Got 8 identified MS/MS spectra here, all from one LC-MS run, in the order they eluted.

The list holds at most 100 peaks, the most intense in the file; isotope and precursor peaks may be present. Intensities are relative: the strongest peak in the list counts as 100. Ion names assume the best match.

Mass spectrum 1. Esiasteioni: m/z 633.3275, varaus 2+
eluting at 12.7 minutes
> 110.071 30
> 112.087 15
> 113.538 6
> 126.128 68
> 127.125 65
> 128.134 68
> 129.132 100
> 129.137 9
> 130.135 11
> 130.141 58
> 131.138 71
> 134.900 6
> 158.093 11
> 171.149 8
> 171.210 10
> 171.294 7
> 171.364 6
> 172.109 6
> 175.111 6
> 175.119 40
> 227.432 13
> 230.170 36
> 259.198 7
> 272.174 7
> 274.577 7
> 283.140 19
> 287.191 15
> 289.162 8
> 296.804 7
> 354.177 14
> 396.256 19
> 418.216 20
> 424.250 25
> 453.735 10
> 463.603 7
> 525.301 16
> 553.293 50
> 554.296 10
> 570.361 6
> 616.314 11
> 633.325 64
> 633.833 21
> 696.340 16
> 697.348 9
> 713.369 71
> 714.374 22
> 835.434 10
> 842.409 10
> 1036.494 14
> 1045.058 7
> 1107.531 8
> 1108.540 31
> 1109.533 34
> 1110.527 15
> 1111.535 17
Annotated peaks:
  175.119 y1 +R
  289.162 y2 +N
  616.314 y6
  713.369 y7 +P
  842.409 y8 +E
  287.191 b1 +(tmt)-G
  424.250 b2 +H
  553.293 b3 +E
  835.434 b6 +PGQ
  418.216 b6^2
  453.735 b7^2 +A
  158.093 y1-NH3
  696.340 y7-NH3
  259.198 a1
  396.256 a2
  525.301 a3
  283.140 int(PGQ)
  354.177 int(PGQA)
  110.071 imm. H
  112.087 imm. R-NH3
  230.170 tag ion
  126.128 reporter
  127.125 reporter
  128.134 reporter
  129.132 reporter
  129.137 reporter
  130.135 reporter
  130.141 reporter
  131.138 reporter
  554.296 b3 13C
  697.348 y7-NH3 13C
  714.374 y7 13C
Best hit: (tmt)-GHEPGQAANR
P(correct): 0.90
Mods: a TMT 6/10/11-plex tag on the N-terminus; Formula: C49[13C]4H85N18[15N]O17; Bond coverage: 8 of 9; Taxon: Homo sapiens

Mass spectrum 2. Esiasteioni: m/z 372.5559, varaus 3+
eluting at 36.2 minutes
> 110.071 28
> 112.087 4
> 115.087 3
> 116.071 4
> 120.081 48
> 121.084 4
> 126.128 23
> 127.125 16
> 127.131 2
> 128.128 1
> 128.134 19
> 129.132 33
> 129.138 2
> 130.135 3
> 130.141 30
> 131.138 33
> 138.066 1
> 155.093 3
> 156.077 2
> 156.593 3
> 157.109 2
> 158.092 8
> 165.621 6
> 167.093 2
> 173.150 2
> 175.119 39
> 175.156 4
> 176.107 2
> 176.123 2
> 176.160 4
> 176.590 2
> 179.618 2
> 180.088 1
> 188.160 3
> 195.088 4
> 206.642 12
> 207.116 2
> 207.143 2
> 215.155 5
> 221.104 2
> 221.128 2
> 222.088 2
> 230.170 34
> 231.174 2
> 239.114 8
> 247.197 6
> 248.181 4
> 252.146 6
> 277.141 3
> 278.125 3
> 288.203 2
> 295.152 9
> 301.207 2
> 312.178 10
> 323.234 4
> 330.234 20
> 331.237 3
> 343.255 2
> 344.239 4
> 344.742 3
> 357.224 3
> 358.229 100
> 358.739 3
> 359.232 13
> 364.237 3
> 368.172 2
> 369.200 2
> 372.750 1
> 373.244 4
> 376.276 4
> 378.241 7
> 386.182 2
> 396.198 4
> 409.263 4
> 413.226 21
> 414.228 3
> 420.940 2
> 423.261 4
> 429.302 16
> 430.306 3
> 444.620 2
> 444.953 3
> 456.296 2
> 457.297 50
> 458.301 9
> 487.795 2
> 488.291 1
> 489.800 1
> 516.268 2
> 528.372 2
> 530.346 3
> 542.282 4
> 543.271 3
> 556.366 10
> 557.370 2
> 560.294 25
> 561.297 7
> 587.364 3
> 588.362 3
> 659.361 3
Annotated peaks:
  175.119 y1 +R
  312.178 y2 +H
  156.593 y2^2
  413.226 y3 +T
  207.116 y3^2
  560.294 y4 +F
  659.361 y5 +V
  358.229 b1 +(tmt)-Q
  457.297 b2 +V
  556.366 b3 +V
  157.109 y1-H2O
  158.092 y1-NH3
  295.152 y2-NH3
  396.198 y3-NH3
  542.282 y4-H2O
  543.271 y4-NH3
  330.234 a1
  429.302 a2
  528.372 a3
  221.104 int(TH-H2O)
  239.114 int(TH)
  368.172 int(FTH-H2O)
  386.182 int(FTH)
  110.071 imm. H
  112.087 imm. R-NH3
  120.081 imm. F
  230.170 tag ion
  126.128 reporter
  127.125 reporter
  127.131 reporter
  128.128 reporter
  128.134 reporter
  129.132 reporter
  129.138 reporter
  130.135 reporter
  130.141 reporter
  131.138 reporter
  121.084 imm. F 13C
  176.123 y1 13C
  231.174 tag ion 13C
  331.237 a1 13C
  359.232 b1 13C
  414.228 y3 13C
  430.306 a2 13C
  458.301 b2 13C
  557.370 b3 13C
  561.297 y4 13C
Best hit: (tmt)-QVVFTHR
P(correct): 0.99
Mods: a TMT 6/10/11-plex tag on the N-terminus; Formula: C48[13C]4H83N14[15N]O12; Bond coverage: 6 of 6; Taxon: Homo sapiens

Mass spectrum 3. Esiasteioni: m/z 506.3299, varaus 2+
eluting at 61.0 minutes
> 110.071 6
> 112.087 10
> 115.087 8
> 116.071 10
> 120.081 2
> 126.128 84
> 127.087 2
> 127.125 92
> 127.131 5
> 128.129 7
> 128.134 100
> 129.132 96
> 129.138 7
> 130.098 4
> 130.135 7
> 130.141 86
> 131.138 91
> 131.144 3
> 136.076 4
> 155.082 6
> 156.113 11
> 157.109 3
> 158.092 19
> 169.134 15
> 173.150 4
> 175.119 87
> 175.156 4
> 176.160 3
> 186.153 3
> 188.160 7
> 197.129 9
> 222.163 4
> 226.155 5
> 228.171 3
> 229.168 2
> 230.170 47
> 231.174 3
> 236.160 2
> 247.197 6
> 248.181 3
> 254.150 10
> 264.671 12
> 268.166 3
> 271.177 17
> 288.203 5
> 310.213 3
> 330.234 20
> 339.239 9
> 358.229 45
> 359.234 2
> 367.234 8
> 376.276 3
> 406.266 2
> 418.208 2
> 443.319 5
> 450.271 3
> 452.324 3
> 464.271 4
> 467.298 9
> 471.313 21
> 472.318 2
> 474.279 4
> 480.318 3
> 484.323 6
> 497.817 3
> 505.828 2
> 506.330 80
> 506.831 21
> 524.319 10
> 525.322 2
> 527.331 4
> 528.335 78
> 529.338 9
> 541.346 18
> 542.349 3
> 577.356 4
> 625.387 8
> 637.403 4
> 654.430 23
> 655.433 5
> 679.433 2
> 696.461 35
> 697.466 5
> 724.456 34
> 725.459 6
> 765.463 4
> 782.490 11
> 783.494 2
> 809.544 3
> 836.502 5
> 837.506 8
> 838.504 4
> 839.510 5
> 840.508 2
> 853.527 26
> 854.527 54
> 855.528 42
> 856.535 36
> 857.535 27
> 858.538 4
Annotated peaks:
  175.119 y1 +R
  288.203 y2 +L
  484.323 y4 +PV
  541.346 y5 +G
  271.177 y5^2
  654.430 y6 +L
  358.229 b1 +(tmt)-Q
  471.313 b2 +L
  528.335 b3 +G
  625.387 b4 +P
  724.456 b5 +V
  157.109 y1-H2O
  158.092 y1-NH3
  467.298 y4-NH3
  524.319 y5-NH3
  637.403 y6-NH3
  330.234 a1
  443.319 a2
  696.461 a5
  497.817 prec-NH3^2
  506.330 prec^2
  127.087 int(GP-CO)
  155.082 int(GP)
  169.134 int(PV-CO)
  197.129 int(PV)
  254.150 int(GPV)
  268.166 int(LGP)
  310.213 int(PVL)
  367.234 int(LGPV)
  112.087 imm. R-NH3
  230.170 tag ion
  126.128 reporter
  127.125 reporter
  127.131 reporter
  128.129 reporter
  128.134 reporter
  129.132 reporter
  129.138 reporter
  130.135 reporter
  130.141 reporter
  131.138 reporter
  131.144 reporter
  231.174 tag ion 13C
  359.234 b1 13C
  472.318 b2 13C
  506.831 prec^2 13C
  525.322 y5-NH3 13C
  529.338 b3 13C
  542.349 y5 13C
  655.433 y6 13C
  697.466 a5 13C
  725.459 b5 13C
Best hit: (tmt)-QLGPVLR
P(correct): 0.99
Mods: a TMT 6/10/11-plex tag on the N-terminus; Formula: C43[13C]4H83N12[15N]O11; Bond coverage: 6 of 6; Taxon: Homo sapiens

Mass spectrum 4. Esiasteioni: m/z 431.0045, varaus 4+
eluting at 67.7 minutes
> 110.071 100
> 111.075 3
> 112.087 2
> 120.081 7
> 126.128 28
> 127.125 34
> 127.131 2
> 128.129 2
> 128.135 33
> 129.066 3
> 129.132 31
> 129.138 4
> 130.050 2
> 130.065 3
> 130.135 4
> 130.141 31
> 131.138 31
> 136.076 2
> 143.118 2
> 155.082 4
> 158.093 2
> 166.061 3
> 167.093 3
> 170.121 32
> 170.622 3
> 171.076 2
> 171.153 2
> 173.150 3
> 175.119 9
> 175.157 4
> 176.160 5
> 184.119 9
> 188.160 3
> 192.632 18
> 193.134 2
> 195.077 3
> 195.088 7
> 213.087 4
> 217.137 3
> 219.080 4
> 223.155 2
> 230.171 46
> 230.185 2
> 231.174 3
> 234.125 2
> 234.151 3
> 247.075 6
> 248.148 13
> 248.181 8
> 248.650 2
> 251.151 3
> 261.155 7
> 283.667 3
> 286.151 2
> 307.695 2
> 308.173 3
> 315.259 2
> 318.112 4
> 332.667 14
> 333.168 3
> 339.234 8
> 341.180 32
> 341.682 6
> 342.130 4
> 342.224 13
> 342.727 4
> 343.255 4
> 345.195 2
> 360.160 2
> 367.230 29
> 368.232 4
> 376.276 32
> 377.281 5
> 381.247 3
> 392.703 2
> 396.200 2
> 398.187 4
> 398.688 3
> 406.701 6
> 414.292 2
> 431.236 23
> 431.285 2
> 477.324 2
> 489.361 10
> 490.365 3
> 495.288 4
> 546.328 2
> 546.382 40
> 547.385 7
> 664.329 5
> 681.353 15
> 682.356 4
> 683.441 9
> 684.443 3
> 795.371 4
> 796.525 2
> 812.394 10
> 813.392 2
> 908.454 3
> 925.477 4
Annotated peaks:
  376.276 y1 +K(tmt)
  489.361 y2 +I
  546.382 y3 +G
  683.441 y4 +H
  342.224 y4^2
  796.525 y5 +L
  367.230 b1 +(tmt)-H
  184.119 b1^2
  495.288 b2 +Q
  248.148 b2^2
  283.667 b3^2 +A
  681.353 b4 +D
  341.180 b4^2
  812.394 b5 +M
  406.701 b5^2
  925.477 b6 +L
  664.329 b4-NH3
  332.667 b4-NH3^2
  795.371 b5-NH3
  398.187 b5-NH3^2
  908.454 b6-NH3
  339.234 a1
  167.093 int(HG-CO)
  195.088 int(HG)
  219.080 int(DM-CO)
  223.155 int(LH-CO)
  247.075 int(DM)
  251.151 int(LH)
  308.173 int(LHG)
  318.112 int(ADM)
  360.160 int(DML)
  110.071 imm. H
  230.171 tag ion
  126.128 reporter
  127.125 reporter
  127.131 reporter
  128.129 reporter
  128.135 reporter
  129.132 reporter
  129.138 reporter
  130.135 reporter
  130.141 reporter
  131.138 reporter
  111.075 imm. H 13C
  231.174 tag ion 13C
  248.650 b2^2 13C
  333.168 b4-NH3^2 13C
  341.682 b4^2 13C
  342.727 y4^2 13C
  368.232 b1 13C
  377.281 y1 13C
  398.688 b5-NH3^2 13C
  490.365 y2 13C
  547.385 y3 13C
  682.356 b4 13C
  684.443 y4 13C
  813.392 b5 13C
Best hit: (tmt)-HQADMLLHGIK(tmt)
P(correct): 0.99
Mods: a TMT 6/10/11-plex tag on the N-terminus and a TMT 6/10/11-plex tag on K11; Formula: C71[13C]8H131N19[15N]2O19S; Bond coverage: 10 of 10; Taxon: Homo sapiens

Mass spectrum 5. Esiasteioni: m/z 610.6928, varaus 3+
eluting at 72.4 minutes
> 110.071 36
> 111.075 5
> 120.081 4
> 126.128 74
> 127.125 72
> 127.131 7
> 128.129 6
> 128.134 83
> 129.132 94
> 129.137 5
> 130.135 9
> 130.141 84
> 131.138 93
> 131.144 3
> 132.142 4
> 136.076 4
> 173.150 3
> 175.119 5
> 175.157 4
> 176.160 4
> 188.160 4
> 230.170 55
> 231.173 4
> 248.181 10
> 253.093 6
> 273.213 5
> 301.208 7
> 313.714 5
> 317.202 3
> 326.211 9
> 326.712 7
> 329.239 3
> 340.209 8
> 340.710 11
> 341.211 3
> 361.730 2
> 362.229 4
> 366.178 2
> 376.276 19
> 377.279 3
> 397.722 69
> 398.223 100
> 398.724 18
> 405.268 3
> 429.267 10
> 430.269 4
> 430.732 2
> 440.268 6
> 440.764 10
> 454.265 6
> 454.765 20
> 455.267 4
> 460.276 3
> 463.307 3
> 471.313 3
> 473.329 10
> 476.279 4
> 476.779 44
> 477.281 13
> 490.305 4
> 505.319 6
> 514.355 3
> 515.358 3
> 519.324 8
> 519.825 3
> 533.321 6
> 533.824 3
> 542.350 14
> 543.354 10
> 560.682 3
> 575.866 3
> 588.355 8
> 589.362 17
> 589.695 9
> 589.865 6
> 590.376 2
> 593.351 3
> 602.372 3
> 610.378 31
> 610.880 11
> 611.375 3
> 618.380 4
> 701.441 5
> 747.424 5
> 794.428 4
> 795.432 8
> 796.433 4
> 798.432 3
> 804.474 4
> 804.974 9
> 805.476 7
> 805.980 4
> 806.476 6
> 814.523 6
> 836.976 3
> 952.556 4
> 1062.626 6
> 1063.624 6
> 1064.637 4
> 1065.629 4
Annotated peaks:
  376.276 y1 +K(tmt)
  505.319 y2 +E
  317.202 b1 +(tmt)-S
  952.556 b4 +K(tmt)YD
  476.779 b4^2
  533.321 b5^2 +I
  588.355 y3-CH4SO
  701.441 y4-CH4SO
  747.424 y4-H2O
  814.523 y5-CH4SO
  589.362 prec-CH4SO^3
  136.076 imm. Y
  230.170 tag ion
  126.128 reporter
  127.125 reporter
  127.131 reporter
  128.129 reporter
  128.134 reporter
  129.132 reporter
  129.137 reporter
  130.135 reporter
  130.141 reporter
  131.138 reporter
  131.144 reporter
  132.142 reporter 13C
  231.173 tag ion 13C
  377.279 y1 13C
  477.281 b4^2 13C
  533.824 b5^2 13C
  589.695 prec-CH4SO^3 13C
Best hit: (tmt)-SK(tmt)YDILM(ox)EK(tmt)
P(correct): 0.90
Mods: a TMT 6/10/11-plex tag on the N-terminus, a TMT 6/10/11-plex tag on K2, oxidation on M7 and a TMT 6/10/11-plex tag on K9; Formula: C74[13C]12H143N14[15N]3O23S; Bond coverage: 5 of 8; Taxon: Homo sapiens

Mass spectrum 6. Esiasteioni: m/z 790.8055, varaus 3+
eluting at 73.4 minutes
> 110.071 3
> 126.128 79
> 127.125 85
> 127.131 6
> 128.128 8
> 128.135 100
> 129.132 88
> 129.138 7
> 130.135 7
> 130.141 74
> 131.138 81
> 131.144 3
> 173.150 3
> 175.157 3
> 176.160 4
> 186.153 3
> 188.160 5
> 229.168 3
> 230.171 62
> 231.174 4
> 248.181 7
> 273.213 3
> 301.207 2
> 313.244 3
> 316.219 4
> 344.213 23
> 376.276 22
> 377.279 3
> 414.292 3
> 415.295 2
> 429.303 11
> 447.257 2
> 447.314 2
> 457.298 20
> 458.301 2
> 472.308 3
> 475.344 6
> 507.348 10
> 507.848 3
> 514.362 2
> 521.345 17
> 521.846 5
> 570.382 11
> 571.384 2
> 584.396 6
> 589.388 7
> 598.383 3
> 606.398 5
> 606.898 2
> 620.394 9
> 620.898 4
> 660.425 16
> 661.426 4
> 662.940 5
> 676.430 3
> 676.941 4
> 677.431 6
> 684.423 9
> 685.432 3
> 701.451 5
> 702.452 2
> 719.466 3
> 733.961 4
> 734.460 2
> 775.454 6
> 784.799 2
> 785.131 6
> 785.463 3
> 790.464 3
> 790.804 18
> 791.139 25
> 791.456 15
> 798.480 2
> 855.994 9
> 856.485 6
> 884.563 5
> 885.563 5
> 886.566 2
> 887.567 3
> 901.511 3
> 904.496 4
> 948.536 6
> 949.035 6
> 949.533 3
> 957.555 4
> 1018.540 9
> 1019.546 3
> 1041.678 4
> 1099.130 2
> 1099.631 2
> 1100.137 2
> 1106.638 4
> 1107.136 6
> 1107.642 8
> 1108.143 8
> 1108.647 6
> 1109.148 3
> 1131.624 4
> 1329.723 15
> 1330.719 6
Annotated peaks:
  376.276 y1 +K(tmt)
  475.344 y2 +V
  589.388 y3 +N
  660.425 y4 +A
  775.454 y5 +D
  904.496 y6 +E
  1018.540 y7 +N
  1131.624 y8 +I
  1329.723 y10 +PT
  957.555 y13^2 +INK(tmt)
  344.213 b1 +(tmt)-N
  457.298 b2 +I
  570.382 b3 +I
  684.423 b4 +N
  1041.678 b5 +K(tmt)
  521.345 b5^2
  620.394 b7^2 +PT
  676.941 b8^2 +I
  733.961 b9^2 +N
  798.480 b10^2 +E
  855.994 b11^2 +D
  948.536 b13^2 +AN
  316.219 a1
  429.303 a2
  784.799 prec-H2O^3
  785.131 prec-NH3^3
  790.804 prec^3
  472.308 int(NK(tmt))
  230.171 tag ion
  126.128 reporter
  127.125 reporter
  127.131 reporter
  128.128 reporter
  128.135 reporter
  129.132 reporter
  129.138 reporter
  130.135 reporter
  130.141 reporter
  131.138 reporter
  131.144 reporter
  231.174 tag ion 13C
  377.279 y1 13C
  458.301 b2 13C
  521.846 b5^2 13C
  571.384 b3 13C
  620.898 b7^2 13C
  661.426 y4 13C
  685.432 b4 13C
  734.460 b9^2 13C
  785.463 prec-NH3^3 13C
  791.139 prec^3 13C
  949.035 b13^2 13C
  949.533 b13^2 13C2
  1019.546 y7 13C
  1330.719 y10 13C
Best hit: (tmt)-NIINK(tmt)PTINEDANVK(tmt)
P(correct): 0.99
Mods: a TMT 6/10/11-plex tag on the N-terminus, a TMT 6/10/11-plex tag on K5 and a TMT 6/10/11-plex tag on K15; Formula: C96[13C]12H183N24[15N]3O31; Bond coverage: 13 of 14; Taxon: Homo sapiens

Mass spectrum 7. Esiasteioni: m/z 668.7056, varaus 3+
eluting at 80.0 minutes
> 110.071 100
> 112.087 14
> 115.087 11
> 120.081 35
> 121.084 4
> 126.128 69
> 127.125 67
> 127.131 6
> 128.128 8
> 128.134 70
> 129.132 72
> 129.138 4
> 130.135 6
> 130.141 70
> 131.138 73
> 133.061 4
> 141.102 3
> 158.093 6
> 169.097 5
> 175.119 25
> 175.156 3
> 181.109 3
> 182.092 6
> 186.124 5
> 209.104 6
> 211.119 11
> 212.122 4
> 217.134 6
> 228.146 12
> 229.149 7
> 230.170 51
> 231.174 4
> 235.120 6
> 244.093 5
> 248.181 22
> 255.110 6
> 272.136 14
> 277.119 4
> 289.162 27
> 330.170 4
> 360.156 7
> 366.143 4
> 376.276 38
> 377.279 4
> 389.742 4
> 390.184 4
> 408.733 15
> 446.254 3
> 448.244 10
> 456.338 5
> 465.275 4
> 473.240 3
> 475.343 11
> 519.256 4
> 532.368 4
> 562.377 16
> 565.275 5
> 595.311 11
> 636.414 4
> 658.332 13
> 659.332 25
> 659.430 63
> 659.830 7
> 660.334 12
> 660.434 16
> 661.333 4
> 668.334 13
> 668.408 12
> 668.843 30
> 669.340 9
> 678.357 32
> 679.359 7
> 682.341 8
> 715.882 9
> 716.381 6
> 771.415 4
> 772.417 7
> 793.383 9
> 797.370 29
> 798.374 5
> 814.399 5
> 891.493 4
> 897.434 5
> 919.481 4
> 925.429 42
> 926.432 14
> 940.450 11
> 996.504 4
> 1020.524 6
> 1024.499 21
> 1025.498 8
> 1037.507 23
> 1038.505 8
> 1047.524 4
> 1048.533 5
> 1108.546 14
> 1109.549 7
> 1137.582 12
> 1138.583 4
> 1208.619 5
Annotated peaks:
  376.276 y1 +K(tmt)
  475.343 y2 +V
  562.377 y3 +S
  659.430 y4 +P
  448.244 b2 +(tmt)-SM
  595.311 b3 +F
  682.341 b4 +S
  797.370 b5 +D
  925.429 b6 +Q
  1024.499 b7 +V
  1137.582 b8 +L
  1208.619 b9 +A
  389.742 y5-H2O^2
  897.434 a6
  996.504 a7
  181.109 int(AH-CO)
  209.104 int(AH)
  235.120 int(HP)
  244.093 int(DQ)
  110.071 imm. H
  120.081 imm. F
  230.170 tag ion
  126.128 reporter
  127.125 reporter
  127.131 reporter
  128.128 reporter
  128.134 reporter
  129.132 reporter
  129.138 reporter
  130.135 reporter
  130.141 reporter
  131.138 reporter
  121.084 imm. F 13C
  231.174 tag ion 13C
  377.279 y1 13C
  660.434 y4 13C
  798.374 b5 13C
  926.432 b6 13C
  1025.498 b7 13C
  1138.583 b8 13C
Best hit: (tmt)-SMFSDQVLAHPSVK(tmt)
P(correct): 0.99
Mods: a TMT 6/10/11-plex tag on the N-terminus and a TMT 6/10/11-plex tag on K14; Formula: C84[13C]8H148N20[15N]2O25S; Bond coverage: 12 of 13; Taxon: Homo sapiens

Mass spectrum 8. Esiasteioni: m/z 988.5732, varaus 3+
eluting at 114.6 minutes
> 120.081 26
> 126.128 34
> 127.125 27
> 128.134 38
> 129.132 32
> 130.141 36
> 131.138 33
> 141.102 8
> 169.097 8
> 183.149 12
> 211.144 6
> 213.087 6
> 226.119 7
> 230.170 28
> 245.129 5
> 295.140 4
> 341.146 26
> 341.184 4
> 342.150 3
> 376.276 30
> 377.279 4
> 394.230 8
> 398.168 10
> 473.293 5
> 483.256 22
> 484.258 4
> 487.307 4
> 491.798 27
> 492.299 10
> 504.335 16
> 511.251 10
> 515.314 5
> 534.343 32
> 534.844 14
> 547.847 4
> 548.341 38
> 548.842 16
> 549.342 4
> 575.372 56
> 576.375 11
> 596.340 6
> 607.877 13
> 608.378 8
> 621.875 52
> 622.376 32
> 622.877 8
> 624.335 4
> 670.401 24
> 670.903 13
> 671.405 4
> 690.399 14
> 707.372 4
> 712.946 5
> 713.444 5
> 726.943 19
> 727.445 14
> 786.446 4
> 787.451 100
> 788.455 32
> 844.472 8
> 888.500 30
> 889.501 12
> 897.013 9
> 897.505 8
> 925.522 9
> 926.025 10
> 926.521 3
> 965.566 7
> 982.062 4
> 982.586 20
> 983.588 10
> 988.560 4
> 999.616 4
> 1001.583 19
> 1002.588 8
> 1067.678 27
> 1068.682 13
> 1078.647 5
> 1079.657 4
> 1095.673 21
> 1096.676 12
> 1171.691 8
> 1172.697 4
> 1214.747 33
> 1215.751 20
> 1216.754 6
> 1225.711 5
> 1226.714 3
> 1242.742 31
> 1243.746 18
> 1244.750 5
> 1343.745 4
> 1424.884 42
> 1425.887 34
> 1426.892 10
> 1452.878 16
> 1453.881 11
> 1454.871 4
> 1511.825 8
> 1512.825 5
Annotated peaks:
  376.276 y1 +K(tmt)
  504.335 y2 +Q
  575.372 y3 +A
  690.399 y4 +D
  787.451 y5 +P
  394.230 y5^2
  888.500 y6 +T
  1001.583 y7 +L
  1171.691 y9 +GL
  1343.745 y11 +GD
  1511.825 y13 +PA
  515.314 b2 +(tmt)-ER
  982.586 b7
  491.798 b7^2
  1095.673 b8 +I
  548.341 b8^2
  1242.742 b9 +F
  621.875 b9^2
  670.401 b10^2 +P
  1452.878 b11 +L
  726.943 b11^2
  897.013 b15^2
  925.522 b16^2 +G
  982.062 b17^2 +L
  487.307 y2-NH3
  965.566 b7-NH3
  1078.647 b8-NH3
  1225.711 b9-NH3
  1067.678 a8
  1214.747 a9
  1424.884 a11
  141.102 int(PA-CO)
  169.097 int(PA)
  183.149 int(PI-CO)
  211.144 int(PI)
  213.087 int(PD)
  226.119 int(PAG)
  245.129 int(FP)
  341.146 int(PAGD)
  398.168 int(PAGDG)
  511.251 int(PAGDGL)
  120.081 imm. F
  230.170 tag ion
  126.128 reporter
  127.125 reporter
  128.134 reporter
  129.132 reporter
  130.141 reporter
  131.138 reporter
  342.150 int(PAGD) 13C
  377.279 y1 13C
  492.299 b7^2 13C
  548.842 b8^2 13C
  549.342 b8^2 13C2
  576.375 y3 13C
  622.376 b9^2 13C
  622.877 b9^2 13C2
  670.903 b10^2 13C
  671.405 b10^2 13C2
  727.445 b11^2 13C
  788.455 y5 13C
  889.501 y6 13C
  926.025 b16^2 13C
  926.521 b16^2 13C2
  983.588 b7 13C
  1002.588 y7 13C
  1068.682 a8 13C
  1079.657 b8-NH3 13C
  1096.676 b8 13C
  1172.697 y9 13C
  1215.751 a9 13C
  1216.754 a9 13C2
  1226.714 b9-NH3 13C
  1243.746 b9 13C
  1244.750 b9 13C2
  1425.887 a11 13C
  1426.892 a11 13C2
  1453.881 b11 13C
  1512.825 y13 13C
Best hit: (tmt)-ERPISLGIFPLPAGDGLLTPDAQK(tmt)
P(correct): 0.99
Mods: a TMT 6/10/11-plex tag on the N-terminus and a TMT 6/10/11-plex tag on K24; Formula: C130[13C]8H225N31[15N]2O38; Bond coverage: 16 of 23; Taxon: Homo sapiens

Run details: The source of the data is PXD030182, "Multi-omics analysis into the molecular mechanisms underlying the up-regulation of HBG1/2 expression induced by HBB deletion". Taxon: Homo sapiens. The sample: strain: HUDEP2; material: cells; mixed conditions: wild type and HBB knockout. Proteolysis: trypsin. MS instrument: LTQ Orbitrap | fragmentation: HCD.